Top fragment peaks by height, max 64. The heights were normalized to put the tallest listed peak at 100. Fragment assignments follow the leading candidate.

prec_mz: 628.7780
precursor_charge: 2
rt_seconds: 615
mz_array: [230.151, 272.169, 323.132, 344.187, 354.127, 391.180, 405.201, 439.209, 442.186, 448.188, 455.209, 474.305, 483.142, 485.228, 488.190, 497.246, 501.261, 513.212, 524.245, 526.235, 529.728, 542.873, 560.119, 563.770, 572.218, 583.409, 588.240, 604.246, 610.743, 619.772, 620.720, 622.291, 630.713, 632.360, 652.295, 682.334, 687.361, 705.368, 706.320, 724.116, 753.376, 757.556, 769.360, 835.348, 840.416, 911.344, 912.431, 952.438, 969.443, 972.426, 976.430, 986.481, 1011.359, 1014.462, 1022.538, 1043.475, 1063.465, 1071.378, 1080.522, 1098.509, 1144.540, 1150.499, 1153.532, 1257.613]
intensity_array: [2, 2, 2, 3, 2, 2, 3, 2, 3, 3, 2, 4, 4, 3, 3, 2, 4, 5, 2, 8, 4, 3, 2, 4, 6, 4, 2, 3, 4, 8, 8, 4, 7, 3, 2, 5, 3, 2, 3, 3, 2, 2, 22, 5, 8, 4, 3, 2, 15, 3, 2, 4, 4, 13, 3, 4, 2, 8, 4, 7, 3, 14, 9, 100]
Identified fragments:
ion	m/z
y3 +YEK	439.21
y6 +GVS	682.33
y7 +S	769.36
y8 +A	840.42
y9 +E	969.44
y9²⁺	485.23
y10 +E	1098.51
b5	488.19
y9-NH3	952.44
precursor-H2O²⁺	619.77
Leading candidate: SAEEASGVSYEK
Confidence in the match: 0.90
Close rivals: -
PTMs: none | Elemental formula: C52H81N13O23 | Monoisotopic mass: 1255.5568 Da | Matched intensity: 20% | Taxon: Periconia digitata | Measured neutral mass: 1255.541 Da

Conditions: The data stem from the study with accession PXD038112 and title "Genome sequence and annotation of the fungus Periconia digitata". The sample is from Periconia digitata. The sample: strain: Y3 (CNCM I-4278); material: mycelium. The enzyme used for digestion was trypsin. Run on timsTOF Pro.